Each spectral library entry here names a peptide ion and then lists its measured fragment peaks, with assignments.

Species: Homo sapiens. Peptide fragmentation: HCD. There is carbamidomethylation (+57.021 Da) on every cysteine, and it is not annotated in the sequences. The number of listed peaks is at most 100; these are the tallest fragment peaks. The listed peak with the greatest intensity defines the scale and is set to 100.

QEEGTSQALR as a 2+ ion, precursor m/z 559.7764
115.367 [4]
144.105 [5]
144.628 [5]
167.082 [6]
175.120 [50] y1
189.868 [8]
195.076 [13]
212.103 [41]
213.994 [14]
215.817 [8]
220.979 [8]
230.115 [14] a2
231.019 [8]
240.098 [50] b2-H2O
241.082 [50] b2-NH3
255.019 [8]
284.010 [45]
288.202 [10] y2
292.681 [8]
295.128 [8]
347.453 [9]
359.240 [49] y3
369.142 [16] b3-H2O
453.971 [10]
455.974 [10]
487.299 [15] y4
496.996 [15]
550.771 [44] precursor-H2O^2+
574.332 [70] y5
575.328 [12]
675.381 [18] y6
700.590 [12]
732.406 [100] y7
861.446 [77] y8
1109.722 [11]
How sure: 0.99

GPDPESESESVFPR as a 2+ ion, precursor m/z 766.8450
115.087 [2]
127.087 [24] a2
129.066 [2]
129.103 [2]
131.082 [10]
136.075 [59]
152.070 [16]
155.081 [28] b2
159.077 [12]
175.119 [9] y1
185.093 [10] PD-CO internal
187.108 [3] SV internal
191.106 [10]
198.124 [10]
199.107 [17] PE-CO internal
213.087 [38] PD internal
217.082 [2] ES internal
219.100 [49]
227.102 [31] PE internal
230.112 [8]
233.129 [11]
244.129 [4]
251.102 [9]
252.097 [5] b3-H2O
253.118 [20]
255.146 [9] y2-NH3
259.109 [2]
261.123 [4]
267.095 [2]
269.118 [2]
270.108 [51] b3
272.171 [34] y2
277.118 [10]
278.114 [3]
279.097 [4]
285.108 [4]
296.125 [3] PES-H2O internal
309.120 [2]
314.134 [10] PES internal
316.161 [2]
321.154 [4]
326.145 [34]
326.177 [2]
342.133 [3]
344.157 [9]
348.155 [10]
349.151 [4] b4-H2O
354.172 [4]
367.162 [8] b4
375.165 [3]
375.844 [2]
376.149 [34]
382.164 [9]
392.145 [9]
392.193 [4]
396.144 [3]
401.182 [2]
419.239 [31] y3
436.184 [3]
443.176 [9] PESE internal
444.188 [3]
447.226 [5]
453.199 [3]
460.175 [3]
461.211 [10]
462.196 [8]
465.199 [9]
471.212 [26]
473.196 [3]
475.220 [10]
479.226 [15]
485.196 [3]
487.208 [3]
489.203 [17]
496.203 [11] b5
503.205 [4]
507.221 [15]
518.306 [4] y4
583.237 [4] b6
605.342 [21] y5
623.288 [20] y11-H2O^2+
624.284 [3]
632.295 [100] y11^2+
680.798 [3] y12-H2O^2+
707.539 [4]
712.278 [4] b7
734.384 [12] y6
738.332 [4] y13^2+
739.344 [5]
757.842 [4] precursor-H2O^2+
821.414 [53] y7
823.407 [3]
950.457 [26] y8
1019.470 [8] y9-H2O
1037.486 [82] y9
1148.520 [8] y10-H2O
1166.539 [25] y10
1263.584 [79] y11
1378.616 [24] y12
1380.585 [3]
How sure: 0.99